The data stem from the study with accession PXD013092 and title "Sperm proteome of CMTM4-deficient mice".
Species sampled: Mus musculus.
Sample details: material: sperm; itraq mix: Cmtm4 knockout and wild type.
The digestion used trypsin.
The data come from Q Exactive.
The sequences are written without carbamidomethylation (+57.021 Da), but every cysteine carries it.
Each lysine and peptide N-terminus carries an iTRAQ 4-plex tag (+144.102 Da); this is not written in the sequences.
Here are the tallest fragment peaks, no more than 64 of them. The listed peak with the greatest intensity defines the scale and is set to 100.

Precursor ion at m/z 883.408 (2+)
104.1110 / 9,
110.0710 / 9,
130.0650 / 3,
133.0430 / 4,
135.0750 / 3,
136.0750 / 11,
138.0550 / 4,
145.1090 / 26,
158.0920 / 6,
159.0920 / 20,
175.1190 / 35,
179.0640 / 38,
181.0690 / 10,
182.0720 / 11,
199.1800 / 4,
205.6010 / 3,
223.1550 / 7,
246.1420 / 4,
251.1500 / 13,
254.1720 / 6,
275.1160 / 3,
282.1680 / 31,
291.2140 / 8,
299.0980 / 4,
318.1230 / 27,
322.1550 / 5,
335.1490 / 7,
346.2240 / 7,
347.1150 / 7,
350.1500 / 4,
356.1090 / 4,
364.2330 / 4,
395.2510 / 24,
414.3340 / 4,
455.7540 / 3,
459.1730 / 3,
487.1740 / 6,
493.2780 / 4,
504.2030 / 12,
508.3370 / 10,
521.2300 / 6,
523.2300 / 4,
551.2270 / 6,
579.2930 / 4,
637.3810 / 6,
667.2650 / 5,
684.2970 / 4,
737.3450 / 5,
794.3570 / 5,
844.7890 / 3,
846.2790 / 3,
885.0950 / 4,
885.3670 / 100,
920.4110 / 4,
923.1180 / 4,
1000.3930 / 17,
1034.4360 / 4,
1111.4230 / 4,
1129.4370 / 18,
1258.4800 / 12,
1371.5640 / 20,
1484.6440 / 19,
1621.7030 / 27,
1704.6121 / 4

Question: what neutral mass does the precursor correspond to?
1764.801 Da, where the mass equals 2 times (m/z − 1.00728).

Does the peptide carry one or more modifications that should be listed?
No, none.

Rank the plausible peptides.
1) HLLEEDGGSYWCR | 0.99

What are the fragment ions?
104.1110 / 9 unknown,
110.0710 / 9 imm H,
130.0650 / 3 unknown,
133.0430 / 4 imm C(cam),
135.0750 / 3 unknown,
136.0750 / 11 imm Y,
138.0550 / 4 unknown,
145.1090 / 26 tag ion,
158.0920 / 6 y1-NH3,
159.0920 / 20 imm W,
175.1190 / 35 y1,
179.0640 / 38 unknown,
181.0690 / 10 unknown,
182.0720 / 11 unknown,
199.1800 / 4 unknown,
205.6010 / 3 unknown,
223.1550 / 7 unknown,
246.1420 / 4 unknown,
251.1500 / 13 unknown,
254.1720 / 6 a1,
275.1160 / 3 unknown,
282.1680 / 31 b1,
291.2140 / 8 unknown,
299.0980 / 4 unknown,
318.1230 / 27 y2-NH3,
322.1550 / 5 int(YW-CO),
335.1490 / 7 y2,
346.2240 / 7 unknown,
347.1150 / 7 int(WC),
350.1500 / 4 int(YW),
356.1090 / 4 unknown,
364.2330 / 4 unknown,
395.2510 / 24 b2,
414.3340 / 4 unknown,
455.7540 / 3 unknown,
459.1730 / 3 unknown,
487.1740 / 6 unknown,
493.2780 / 4 unknown,
504.2030 / 12 y3-NH3,
508.3370 / 10 b3,
521.2300 / 6 y3,
523.2300 / 4 unknown,
551.2270 / 6 unknown,
579.2930 / 4 unknown,
637.3810 / 6 b4,
667.2650 / 5 y4-NH3,
684.2970 / 4 y4,
737.3450 / 5 unknown,
794.3570 / 5 unknown,
844.7890 / 3 unknown,
846.2790 / 3 unknown,
885.0950 / 4 unknown,
885.3670 / 100 y7,
920.4110 / 4 unknown,
923.1180 / 4 unknown,
1000.3930 / 17 y8,
1034.4360 / 4 unknown,
1111.4230 / 4 y9-H2O,
1129.4370 / 18 y9,
1258.4800 / 12 y10,
1371.5640 / 20 y11,
1484.6440 / 19 y12,
1621.7030 / 27 unknown,
1704.6121 / 4 unknown